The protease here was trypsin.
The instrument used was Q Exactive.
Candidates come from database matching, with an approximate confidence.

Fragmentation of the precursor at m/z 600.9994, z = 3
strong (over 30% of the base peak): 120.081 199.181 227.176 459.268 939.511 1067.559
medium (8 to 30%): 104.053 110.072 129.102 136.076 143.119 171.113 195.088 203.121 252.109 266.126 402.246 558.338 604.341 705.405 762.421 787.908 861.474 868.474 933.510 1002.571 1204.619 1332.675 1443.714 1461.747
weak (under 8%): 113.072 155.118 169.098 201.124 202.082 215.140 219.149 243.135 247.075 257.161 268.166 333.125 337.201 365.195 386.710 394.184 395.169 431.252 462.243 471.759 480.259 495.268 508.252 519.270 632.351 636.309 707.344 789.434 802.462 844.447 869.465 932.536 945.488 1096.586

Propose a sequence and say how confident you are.
ILIEAGHQAYFVGGAVR (prob. 99%)

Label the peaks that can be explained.
110.072 immonium H | 120.081 immonium F | 136.076 immonium Y | 143.119 int AV-CO | 171.113 int AV | 195.088 int GH | 199.181 a2 | 215.140 int IE-CO | 227.176 b2 | 243.135 int IE | 257.161 y2-NH3 | 266.126 int HQ | 394.184 int AGHQ | 395.169 int EAGH | 402.246 y4 | 459.268 y5 | 558.338 y6 | 705.405 y7 | 787.908 y15(2+) | 844.447 y16(2+) | 868.474 y8 | 933.510 b9 | 939.511 y9 | 1067.559 y10 | 1096.586 b10 | 1204.619 y11 | 1332.675 y13 | 1443.714 y14-H2O | 1461.747 y14

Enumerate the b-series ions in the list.
b2, b9 and b10.

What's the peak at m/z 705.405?
The peak at m/z 705.405 is y7: the last 7 residues (FVGGAVR), charge 1+.

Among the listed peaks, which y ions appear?
y4, y5, y6, y7, y8, y9, y10, y11, y13, y14, y15 and y16.